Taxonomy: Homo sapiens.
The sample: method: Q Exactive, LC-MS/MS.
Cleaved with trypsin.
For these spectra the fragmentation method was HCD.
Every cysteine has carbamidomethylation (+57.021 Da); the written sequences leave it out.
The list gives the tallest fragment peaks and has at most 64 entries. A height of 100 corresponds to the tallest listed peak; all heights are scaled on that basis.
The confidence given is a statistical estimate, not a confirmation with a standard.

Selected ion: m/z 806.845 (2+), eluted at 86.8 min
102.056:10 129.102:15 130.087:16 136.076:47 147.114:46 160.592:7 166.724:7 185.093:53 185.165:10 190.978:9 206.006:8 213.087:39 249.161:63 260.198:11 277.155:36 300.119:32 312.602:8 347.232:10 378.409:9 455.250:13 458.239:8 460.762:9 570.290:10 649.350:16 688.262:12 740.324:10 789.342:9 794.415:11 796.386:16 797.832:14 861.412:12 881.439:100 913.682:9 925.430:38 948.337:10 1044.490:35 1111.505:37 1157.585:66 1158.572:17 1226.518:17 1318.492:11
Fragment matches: 147.114 y1 +K | 260.198 y2 +I | 347.232 y3 +S | 649.350 y6 +SQS | 796.386 y7 +M(ox) | 925.430 y8 +E | 1111.505 y9 +W | 1226.518 y10 +D | 213.087 b2 +DP | 300.119 b3 +S | 688.262 b6 +SDW | 129.102 y1-H2O | 130.087 y1-NH3 | 740.324 y13-H2O^2 | 185.093 a2 | 797.832 prec-H2O^2 | 102.056 imm(E)
Likeliest peptide: DPSSDWEM(ox)SQSSIK (0.99)
Calculated monoisotopic mass: 1611.6723 Da
Matched intensity: 43%
Bond coverage: 10 of 13
Protein: Cell division cycle protein 16 homolog (CDC16, Q13042)
Position in protein: 116-129
Protein's organism: Homo sapiens
Observed mass: 1611.675 Da